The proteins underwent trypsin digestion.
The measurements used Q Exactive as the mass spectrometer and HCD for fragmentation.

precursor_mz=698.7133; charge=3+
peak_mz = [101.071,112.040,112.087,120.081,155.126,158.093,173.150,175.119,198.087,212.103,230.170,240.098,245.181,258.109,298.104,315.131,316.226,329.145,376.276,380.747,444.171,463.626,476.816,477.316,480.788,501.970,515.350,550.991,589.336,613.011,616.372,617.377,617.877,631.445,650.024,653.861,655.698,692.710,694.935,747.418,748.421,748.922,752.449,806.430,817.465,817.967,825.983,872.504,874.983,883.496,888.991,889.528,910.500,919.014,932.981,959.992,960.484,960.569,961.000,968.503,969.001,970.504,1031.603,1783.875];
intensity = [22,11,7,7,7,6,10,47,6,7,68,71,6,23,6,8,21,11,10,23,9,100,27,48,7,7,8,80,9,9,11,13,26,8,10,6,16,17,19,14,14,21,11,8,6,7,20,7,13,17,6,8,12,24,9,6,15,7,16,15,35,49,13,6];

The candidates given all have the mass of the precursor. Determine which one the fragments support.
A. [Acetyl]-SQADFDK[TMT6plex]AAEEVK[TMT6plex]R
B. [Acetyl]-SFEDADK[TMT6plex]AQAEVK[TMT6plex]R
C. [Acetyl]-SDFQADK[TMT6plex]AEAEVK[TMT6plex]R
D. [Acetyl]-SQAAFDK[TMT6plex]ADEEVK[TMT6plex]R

Choose A, [Acetyl]-SQADFDK[TMT6plex]AAEEVK[TMT6plex]R. Ion matches (b and y): 16 for A, 4 for B, 9 for C and 9 for D.

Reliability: 0.99
Matched peaks: 101.07 = imm. Q, 112.09 = imm. R-NH3, 120.08 = imm. F, 158.09 = y1-NH3, 175.12 = y1, 230.17 = tag ion, 240.10 = b2-H2O, 258.11 = b2, 315.13 = internal-QAD, 316.23 = y3++, 329.15 = b3, 380.75 = y4++, 444.17 = b4, 480.79 = y6++, 515.35 = y2-NH3, 589.34 = y11+++, 613.01 = y12+++, 631.45 = y3, 655.70 = y13+++, 692.71 = p-H2O+++, 694.94 = y8++, 752.45 = y9++, 817.47 = y10-NH3++, 817.97 = y10-NH3++ iso1, 825.98 = y10++, 872.50 = y5-NH3, 874.98 = y11-NH3++, 883.50 = y11++, 889.53 = y5, 910.50 = y12-NH3++, 919.01 = y12++, 960.57 = y6, 1031.60 = y7